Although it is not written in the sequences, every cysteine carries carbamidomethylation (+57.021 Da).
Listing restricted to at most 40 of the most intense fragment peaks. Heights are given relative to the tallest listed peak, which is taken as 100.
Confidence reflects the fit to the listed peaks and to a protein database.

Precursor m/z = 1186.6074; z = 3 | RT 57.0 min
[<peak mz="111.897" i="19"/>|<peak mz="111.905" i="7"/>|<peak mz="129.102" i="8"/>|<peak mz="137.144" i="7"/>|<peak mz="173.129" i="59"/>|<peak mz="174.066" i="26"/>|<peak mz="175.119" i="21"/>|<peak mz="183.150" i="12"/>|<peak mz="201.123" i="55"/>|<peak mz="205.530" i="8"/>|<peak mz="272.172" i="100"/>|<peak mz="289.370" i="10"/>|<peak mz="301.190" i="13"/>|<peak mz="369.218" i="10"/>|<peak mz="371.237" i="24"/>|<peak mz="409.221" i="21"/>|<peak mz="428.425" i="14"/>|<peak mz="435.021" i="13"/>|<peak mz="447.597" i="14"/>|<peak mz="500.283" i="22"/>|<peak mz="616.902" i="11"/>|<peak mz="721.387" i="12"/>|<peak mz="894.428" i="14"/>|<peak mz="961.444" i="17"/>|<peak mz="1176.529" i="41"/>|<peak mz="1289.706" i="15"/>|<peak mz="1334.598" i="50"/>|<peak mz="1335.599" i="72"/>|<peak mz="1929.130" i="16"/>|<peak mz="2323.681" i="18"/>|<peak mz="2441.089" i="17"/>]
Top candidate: SLVATGNLLDLEETAKAPLSTVSANTTNMDEVPR
Est. probability: 0.60
Alternative assignments: none of these (0.40)
Measured neutral mass: 3556.800 Da
Peak annotations: a(2) (173.129), y(1) (175.119), b(2) (201.123), y(2) (272.172), y(3) (371.237), y(4) (500.283), y(8) (961.444), y(10) (1176.529), y(12) (1334.598), y(12) 13C (1335.599)

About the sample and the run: Taxonomy: Homo sapiens. The protease used was trypsin. Precursors were fragmented using HCD.